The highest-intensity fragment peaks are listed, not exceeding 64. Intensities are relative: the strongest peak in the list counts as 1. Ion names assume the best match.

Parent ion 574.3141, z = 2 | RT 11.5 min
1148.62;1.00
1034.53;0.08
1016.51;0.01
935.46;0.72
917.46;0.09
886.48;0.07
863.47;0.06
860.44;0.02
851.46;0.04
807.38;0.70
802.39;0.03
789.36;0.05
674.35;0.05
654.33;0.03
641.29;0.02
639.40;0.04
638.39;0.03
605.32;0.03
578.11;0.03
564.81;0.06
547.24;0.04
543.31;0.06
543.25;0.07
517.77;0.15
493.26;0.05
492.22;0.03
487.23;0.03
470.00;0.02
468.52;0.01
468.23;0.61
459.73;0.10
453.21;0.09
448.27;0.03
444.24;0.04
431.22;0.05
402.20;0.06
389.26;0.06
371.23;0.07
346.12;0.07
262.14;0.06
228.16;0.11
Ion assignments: 262.14 [y2] | 444.24 [internal KDSI] | 459.73 [y8-NH3++] | 468.23 [y8++] | 492.22 [y4] | 517.77 [y9++] | 543.31 [b5] | 605.32 [y5] | 638.39 [b6-H2O] | 674.35 [y6-H2O] | 789.36 [y7-H2O] | 807.38 [y7] | 886.48 [b8] | 917.46 [y8-H2O] | 935.46 [y8] | 1016.51 [y9-H2O] | 1034.53 [y9]
Candidates, best first:
* IVKDSITEDK	99%
Molecular formula: C49H86N12O19
Calculated mass: 1146.6132 Da
Intensity explained: 58%
Cleavages seen: 6 of 9
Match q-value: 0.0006
Cleavage: one end was not made by the enzyme
Order not shown by the fragments: D4-S5, T7-E8, D9-K10

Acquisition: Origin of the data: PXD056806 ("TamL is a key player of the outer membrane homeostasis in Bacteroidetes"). The sample comes from Flavobacterium johnsoniae. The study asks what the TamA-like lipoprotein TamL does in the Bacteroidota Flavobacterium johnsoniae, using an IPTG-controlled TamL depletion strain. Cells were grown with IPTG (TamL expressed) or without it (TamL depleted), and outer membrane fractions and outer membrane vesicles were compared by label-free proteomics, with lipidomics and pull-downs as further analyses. Experimental condition: medium: CYE medium. Proteins were proteolysed with trypsin. Measurements were performed with timsTOF Pro as the instrument.